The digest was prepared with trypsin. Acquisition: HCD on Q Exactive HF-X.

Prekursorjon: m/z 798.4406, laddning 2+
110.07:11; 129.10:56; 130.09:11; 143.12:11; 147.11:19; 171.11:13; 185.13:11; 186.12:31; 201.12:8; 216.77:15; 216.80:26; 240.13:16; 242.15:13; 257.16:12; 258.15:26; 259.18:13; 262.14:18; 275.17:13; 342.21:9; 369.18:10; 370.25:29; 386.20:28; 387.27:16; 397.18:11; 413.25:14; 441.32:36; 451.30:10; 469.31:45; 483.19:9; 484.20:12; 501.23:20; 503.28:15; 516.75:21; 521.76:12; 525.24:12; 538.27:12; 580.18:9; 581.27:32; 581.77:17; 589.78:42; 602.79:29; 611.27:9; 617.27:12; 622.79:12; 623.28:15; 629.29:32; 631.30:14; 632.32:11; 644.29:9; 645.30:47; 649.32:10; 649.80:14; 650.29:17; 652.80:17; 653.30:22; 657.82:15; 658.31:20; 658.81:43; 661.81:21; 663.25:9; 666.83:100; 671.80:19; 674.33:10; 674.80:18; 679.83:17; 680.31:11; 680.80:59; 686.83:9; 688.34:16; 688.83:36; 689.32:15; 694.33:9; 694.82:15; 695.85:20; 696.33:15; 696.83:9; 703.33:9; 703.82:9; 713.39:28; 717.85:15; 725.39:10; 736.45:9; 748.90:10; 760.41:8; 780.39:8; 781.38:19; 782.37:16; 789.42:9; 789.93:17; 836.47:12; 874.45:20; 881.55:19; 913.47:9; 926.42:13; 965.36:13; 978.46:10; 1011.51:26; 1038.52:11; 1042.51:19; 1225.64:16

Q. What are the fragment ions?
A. {"immonium H": 110.07, "y1-H2O": 129.10, "y1-NH3": 130.09, "a2": 143.12, "y1": 147.11, "b2": 171.11, "b3-H2O": 240.13, "b3": 258.15, "y2": 262.14, "y4": 503.28, "y5": 632.32, "y12^2": 713.39, "b13^2": 725.39, "y13^2": 748.90, "y6": 760.41, "prec-H2O^2": 789.42, "prec-NH3^2": 789.93, "b8": 836.47, "y7": 874.45, "y8": 1011.51, "y10": 1225.64}

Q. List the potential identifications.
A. VASLTLHNKELQDK [firm]